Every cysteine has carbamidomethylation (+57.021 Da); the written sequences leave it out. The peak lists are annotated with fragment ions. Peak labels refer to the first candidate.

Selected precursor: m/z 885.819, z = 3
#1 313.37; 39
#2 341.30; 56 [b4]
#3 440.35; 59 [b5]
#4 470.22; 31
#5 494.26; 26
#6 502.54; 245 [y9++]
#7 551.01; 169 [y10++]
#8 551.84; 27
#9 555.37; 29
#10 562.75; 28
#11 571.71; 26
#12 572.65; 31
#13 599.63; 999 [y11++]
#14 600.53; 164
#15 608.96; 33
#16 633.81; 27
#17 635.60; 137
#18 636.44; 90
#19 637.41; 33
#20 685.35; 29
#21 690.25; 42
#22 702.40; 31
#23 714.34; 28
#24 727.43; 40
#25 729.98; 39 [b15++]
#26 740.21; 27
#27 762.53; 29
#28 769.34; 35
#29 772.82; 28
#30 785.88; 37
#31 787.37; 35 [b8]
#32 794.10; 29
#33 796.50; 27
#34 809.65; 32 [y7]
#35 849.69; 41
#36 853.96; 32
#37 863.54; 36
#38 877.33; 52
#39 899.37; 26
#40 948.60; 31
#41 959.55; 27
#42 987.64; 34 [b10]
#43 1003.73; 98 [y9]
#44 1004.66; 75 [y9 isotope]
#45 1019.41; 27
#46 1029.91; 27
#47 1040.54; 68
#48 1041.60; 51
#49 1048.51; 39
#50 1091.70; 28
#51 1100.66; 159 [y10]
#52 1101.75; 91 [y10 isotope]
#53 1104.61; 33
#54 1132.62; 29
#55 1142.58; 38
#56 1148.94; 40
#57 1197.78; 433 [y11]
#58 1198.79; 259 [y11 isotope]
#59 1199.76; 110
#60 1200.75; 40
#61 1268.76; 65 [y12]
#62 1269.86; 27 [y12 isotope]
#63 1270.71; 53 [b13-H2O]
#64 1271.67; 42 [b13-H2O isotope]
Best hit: AVAVVESMVTATEVAPPPPPVEVPIR
ID confidence: probable, 90%
Other possibilities: none found
Cleavages seen: 9 of 25
Organism: Homo sapiens
Neutral mass: 2654.435 Da
Cleavage: one end was not made by the enzyme
Stretches of unproven order: A1-V4, E6-M8, V9-T10, A11-V14, P20-R26

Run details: The sample was obtained from Homo sapiens. Sample details: strain: HEK293 Flp-In T-REx; material: centrosome-nucleus complexes; extract: streptavidin pull-down (BioID). Protein digestion was performed with trypsin. The measurements used Orbitrap Fusion as the mass spectrometer and CID for fragmentation. MS2 resolution: low (0.5 m/z tolerance).